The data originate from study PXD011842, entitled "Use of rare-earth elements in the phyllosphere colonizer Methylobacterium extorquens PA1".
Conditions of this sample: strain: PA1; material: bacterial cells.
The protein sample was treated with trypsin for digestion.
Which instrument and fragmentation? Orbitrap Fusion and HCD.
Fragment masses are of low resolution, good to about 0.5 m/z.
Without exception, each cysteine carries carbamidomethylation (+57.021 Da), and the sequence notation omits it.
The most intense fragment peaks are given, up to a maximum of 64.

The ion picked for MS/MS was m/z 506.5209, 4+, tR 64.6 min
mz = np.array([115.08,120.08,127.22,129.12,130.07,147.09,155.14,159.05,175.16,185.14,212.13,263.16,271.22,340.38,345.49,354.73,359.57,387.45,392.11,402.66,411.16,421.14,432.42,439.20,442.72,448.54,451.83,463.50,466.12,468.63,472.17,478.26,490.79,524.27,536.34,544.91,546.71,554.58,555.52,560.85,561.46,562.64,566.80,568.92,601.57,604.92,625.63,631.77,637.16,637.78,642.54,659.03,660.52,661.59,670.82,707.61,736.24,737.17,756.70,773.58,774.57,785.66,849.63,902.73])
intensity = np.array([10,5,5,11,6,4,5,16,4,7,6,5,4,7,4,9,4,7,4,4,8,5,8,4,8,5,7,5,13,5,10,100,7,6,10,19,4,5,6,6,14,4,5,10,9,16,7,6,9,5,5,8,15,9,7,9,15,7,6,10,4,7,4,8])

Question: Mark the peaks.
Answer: 544.91 y8++; 604.92 y15+++; 660.52 y5; 736.24 y12++; 561.46 y4; 472.17 y11+++; 773.58 y6; 115.08 b2; 536.34 b6-NH3; 707.61 b8 or y11++; 637.16 y16+++; 601.57 y9++; 432.42 y3; 902.73 y7; 659.03 y10++; 785.66 y13++; 642.54 y5-H2O; 774.57 y6 M+1; 562.64 y4 M+1; 849.63 y14++

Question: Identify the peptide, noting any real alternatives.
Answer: GGPNKVGPDLWEIVEREK
Estimated probability: 99%
Next best: none close

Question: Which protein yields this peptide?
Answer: C-type cytochrome (KEC54_01455, A0AAX3WI59), residues 91 to 108 (other genes whose proteins hold it: 1).